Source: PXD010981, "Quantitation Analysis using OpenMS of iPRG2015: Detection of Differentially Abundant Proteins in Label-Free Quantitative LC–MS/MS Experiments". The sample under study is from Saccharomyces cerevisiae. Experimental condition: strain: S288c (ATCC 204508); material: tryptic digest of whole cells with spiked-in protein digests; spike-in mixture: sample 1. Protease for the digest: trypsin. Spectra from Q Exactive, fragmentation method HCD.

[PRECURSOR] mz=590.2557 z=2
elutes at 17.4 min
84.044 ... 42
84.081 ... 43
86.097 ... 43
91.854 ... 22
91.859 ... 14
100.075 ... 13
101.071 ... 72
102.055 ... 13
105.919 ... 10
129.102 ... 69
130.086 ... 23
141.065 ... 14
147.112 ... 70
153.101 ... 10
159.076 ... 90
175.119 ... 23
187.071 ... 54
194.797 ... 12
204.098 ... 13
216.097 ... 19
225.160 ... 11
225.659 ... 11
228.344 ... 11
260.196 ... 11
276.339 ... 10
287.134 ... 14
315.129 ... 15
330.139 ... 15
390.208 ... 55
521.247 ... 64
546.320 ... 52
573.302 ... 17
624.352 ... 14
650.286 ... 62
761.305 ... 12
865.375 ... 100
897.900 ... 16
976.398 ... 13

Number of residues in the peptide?
It has 10 residues.

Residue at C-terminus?
R = arginine.

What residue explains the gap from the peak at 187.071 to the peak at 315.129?
Here the gap is 128.058, a match for glutamine (Q) with its residue mass of 128.059.

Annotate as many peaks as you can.
y1 at 175.12, y3 at 390.21, y4 at 521.25, y5 at 650.29, y7 at 865.38, b2 at 187.07, b3 at 315.13, y8-NH3 at 976.40, a2 at 159.08, a3 at 287.13, int QS at 216.10, imm(E-H2O) at 84.04, imm(Q) at 101.07, imm(E) at 102.06

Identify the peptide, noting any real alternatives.
DAQSQEMSQR, near certain, 99%